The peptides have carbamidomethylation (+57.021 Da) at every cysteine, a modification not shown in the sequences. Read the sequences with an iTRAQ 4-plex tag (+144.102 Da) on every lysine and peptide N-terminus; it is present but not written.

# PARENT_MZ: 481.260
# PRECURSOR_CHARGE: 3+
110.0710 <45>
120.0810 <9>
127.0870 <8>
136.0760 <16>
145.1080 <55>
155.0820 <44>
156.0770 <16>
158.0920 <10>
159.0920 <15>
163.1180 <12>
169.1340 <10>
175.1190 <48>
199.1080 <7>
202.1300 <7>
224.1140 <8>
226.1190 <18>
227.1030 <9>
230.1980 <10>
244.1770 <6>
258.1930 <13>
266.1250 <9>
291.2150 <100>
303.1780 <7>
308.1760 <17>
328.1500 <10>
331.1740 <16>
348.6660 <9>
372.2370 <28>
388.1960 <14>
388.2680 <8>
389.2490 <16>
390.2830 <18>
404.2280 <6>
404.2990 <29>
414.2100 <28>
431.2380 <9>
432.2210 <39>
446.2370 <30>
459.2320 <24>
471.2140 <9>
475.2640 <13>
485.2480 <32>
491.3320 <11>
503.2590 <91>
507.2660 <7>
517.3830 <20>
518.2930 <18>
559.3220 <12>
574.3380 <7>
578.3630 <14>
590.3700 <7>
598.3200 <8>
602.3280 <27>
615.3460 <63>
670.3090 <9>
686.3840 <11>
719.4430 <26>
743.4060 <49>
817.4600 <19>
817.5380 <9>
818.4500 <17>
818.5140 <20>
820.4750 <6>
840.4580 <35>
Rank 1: GETAVPGAPETLR
Conf.: strong, 90%
Other possibilities: none in contention
Explained intensity: 52%
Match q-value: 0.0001
Protein match: Glycerol-3-phosphate phosphatase (Pgp, Q8CHP8)
Position in protein: 42-54
Species: Mus musculus
Precursor neutral mass: 1440.758 Da
Stretches of unproven order: T11-L12
Fragment annotation: {"b4": 503.2590, "y5": 615.3460, "tag ion": 145.1080, "y7": 743.4060, "y1": 175.1190, "int(PG)": 155.0820, "b3": 432.2210, "y8": 840.4580, "b4-H2O": 485.2480, "b3-H2O": 414.2100, "b5": 602.3280, "int(PGA)": 226.1190, "y4": 518.2930, "y5++": 308.1760, "b2": 331.1740, "y3": 389.2490, "precursor-H2O+++": 475.2640, "y6": 686.3840, "y1-NH3": 158.0920, "int(PET)": 328.1500, "int(PE)": 227.1030, "y5-NH3": 598.3200, "int(PG-CO)": 127.0870, "b1": 202.1300, "a2": 303.1780, "int(PE-CO)": 199.1080, "a3": 404.2280}

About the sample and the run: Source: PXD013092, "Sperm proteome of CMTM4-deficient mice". This sample is of Mus musculus origin. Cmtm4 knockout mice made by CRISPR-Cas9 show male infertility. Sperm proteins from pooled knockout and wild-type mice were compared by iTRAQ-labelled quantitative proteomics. Sample conditions: material: sperm; itraq mix: Cmtm4 knockout and wild type. The proteins were cleaved with trypsin. Instrument: Q Exactive.